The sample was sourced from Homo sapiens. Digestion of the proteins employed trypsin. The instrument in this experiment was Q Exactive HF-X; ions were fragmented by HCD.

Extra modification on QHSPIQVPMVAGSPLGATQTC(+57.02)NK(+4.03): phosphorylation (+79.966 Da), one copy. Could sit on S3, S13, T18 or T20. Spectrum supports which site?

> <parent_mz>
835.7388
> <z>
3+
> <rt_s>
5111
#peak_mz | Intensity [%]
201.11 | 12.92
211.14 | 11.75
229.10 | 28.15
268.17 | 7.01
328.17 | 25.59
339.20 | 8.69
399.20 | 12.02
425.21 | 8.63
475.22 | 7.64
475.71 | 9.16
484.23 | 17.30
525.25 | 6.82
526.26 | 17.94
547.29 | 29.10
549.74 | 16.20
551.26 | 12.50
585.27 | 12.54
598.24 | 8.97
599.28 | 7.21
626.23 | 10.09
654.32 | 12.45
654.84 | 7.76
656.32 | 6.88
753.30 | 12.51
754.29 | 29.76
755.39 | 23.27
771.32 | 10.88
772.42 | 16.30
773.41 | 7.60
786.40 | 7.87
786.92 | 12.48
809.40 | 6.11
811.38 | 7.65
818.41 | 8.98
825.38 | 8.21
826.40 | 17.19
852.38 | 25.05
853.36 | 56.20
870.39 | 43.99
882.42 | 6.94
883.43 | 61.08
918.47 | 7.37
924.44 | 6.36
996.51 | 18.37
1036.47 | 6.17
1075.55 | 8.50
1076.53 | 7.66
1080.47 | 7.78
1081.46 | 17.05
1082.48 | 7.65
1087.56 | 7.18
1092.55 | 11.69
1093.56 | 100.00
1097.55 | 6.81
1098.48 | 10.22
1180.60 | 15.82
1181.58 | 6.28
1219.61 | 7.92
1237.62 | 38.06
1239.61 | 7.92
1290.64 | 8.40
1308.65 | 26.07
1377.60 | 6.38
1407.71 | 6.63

The ion evidence from b7 at 870.39, y12 at 1237.62 and y13 at 1308.65 matches a modified S3 and not a modification on S13. b7 at 870.39, y8 at 883.43 and y10 at 1093.56 will fit S3 but will not fit T18. Checked against b7 at 870.39, y8 at 883.43 and y10 at 1093.56: S3 fits, no fit for T20. S3 is the modified position, so the peptide reads QHS(+79.97)PIQVPMVAGSPLGATQTC(+57.02)NK(+4.03).

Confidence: 99%
What each peak is:
1093.56,y10
883.43,y8
853.36,b7-NH3
870.39,b7
1237.62,y12
754.29,b6-NH3
547.29,y10++
229.10,internal PM
1308.65,y13
328.17,internal VPM
852.38,b7-H2O
996.51,y9
526.26,y4
484.23,b8++
826.40,y7
1081.46,b9-NH3
772.42,b7-H3PO4
549.74,b9++
1180.60,y11
201.11,internal PM-CO
753.30,b6-H2O
654.32,y5
211.14,internal PI
771.32,b6
1098.48,b9
626.23,b5-NH3
475.71,b8-NH3++
818.41,y16++
339.20,internal PIQ
425.21,y3
1075.55,y10-H2O
1290.64,y13-H2O
1219.61,y12-H2O
1080.47,b9-H2O
1076.53,y10-NH3
475.22,b8-H2O++
599.28,b10++
268.17,internal PLG
1407.71,y14
809.40,y16-H2O++